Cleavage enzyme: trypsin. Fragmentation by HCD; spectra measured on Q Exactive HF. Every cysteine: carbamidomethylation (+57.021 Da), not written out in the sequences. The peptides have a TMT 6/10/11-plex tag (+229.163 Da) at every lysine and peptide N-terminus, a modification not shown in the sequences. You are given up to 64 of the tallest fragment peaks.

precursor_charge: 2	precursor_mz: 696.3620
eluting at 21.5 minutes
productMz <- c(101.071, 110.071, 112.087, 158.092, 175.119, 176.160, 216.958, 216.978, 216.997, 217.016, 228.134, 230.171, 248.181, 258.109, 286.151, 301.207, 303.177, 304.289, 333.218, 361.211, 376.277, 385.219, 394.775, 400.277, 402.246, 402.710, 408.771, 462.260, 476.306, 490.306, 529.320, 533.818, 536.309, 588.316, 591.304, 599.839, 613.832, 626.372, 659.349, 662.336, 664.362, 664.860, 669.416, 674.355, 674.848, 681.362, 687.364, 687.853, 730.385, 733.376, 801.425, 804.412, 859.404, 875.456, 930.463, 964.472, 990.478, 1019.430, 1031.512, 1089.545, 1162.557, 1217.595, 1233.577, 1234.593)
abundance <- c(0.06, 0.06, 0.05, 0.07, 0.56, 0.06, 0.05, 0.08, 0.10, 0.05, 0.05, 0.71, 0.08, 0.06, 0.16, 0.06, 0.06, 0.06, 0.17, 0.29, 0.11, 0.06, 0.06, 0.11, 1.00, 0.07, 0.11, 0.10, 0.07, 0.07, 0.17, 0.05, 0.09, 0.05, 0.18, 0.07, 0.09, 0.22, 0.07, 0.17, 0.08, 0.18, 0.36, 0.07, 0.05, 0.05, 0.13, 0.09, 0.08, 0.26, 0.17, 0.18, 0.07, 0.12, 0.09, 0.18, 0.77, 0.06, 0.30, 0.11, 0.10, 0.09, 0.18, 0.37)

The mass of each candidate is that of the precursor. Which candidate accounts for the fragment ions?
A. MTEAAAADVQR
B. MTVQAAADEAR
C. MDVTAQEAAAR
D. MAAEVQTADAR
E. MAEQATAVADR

MTEAAAADVQR, option A. The counts of b and y ions that match are 19 for A, 6 for B, 5 for C, 4 for D and 4 for E.

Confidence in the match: secure
Assignments: 101.071 -> immonium Q | 112.087 -> immonium R-NH3 | 158.092 -> y1-NH3 | 175.119 -> y1 | 228.134 -> internal VQ | 230.171 -> whole tag | 258.109 -> internal AAD | 286.151 -> y2-NH3 | 303.177 -> y2 | 333.218 -> a1 | 361.211 -> b1 | 385.219 -> y3-NH3 | 402.246 -> y3 | 462.260 -> b2 | 588.316 -> y5 | 591.304 -> b3 | 659.349 -> y6 | 662.336 -> b4 | 687.364 -> precursor-H2O++ | 687.853 -> precursor-NH3++ | 730.385 -> y7 | 733.376 -> b5 | 801.425 -> y8 | 804.412 -> b6 | 875.456 -> b7 | 930.463 -> y9 | 990.478 -> b8 | 1031.512 -> y10 | 1089.545 -> b9 | 1217.595 -> b10